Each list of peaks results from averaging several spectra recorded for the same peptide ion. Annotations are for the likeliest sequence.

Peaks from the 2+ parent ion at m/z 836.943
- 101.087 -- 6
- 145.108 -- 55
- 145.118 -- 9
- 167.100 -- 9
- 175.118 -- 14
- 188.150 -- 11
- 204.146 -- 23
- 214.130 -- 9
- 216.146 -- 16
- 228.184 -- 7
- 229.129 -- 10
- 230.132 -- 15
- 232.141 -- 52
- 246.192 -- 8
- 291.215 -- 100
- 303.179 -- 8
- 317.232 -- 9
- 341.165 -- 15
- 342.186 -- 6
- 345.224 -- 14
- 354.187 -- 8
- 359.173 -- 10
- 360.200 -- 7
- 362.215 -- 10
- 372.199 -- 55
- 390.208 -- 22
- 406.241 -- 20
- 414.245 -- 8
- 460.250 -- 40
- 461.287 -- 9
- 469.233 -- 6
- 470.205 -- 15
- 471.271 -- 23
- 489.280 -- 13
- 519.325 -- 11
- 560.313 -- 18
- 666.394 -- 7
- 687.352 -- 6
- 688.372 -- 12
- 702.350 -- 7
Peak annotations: 291.215 (y1 +K[iTRAQ4plex]), 406.241 (y2 +D), 519.325 (y3 +I), 666.394 (y4 +F), 232.141 (b1 +[iTRAQ4plex]-S), 345.224 (b2 +L), 460.250 (b3 +N[Deamidated]), 702.350 (b5 +NQ), 204.146 (a1), 317.232 (a2), 145.108 (intact tag)
Shortlist:
- [iTRAQ4plex]-SLN[Deamidated]NQFASFIDK[iTRAQ4plex] (highly likely, 95%)
Elemental formula: C70[13C]6H117N17[15N]2O23 | Bonds covered: 8 of 11

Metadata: Sample species: Arabidopsis thaliana. Ion dissociation was performed by HCD.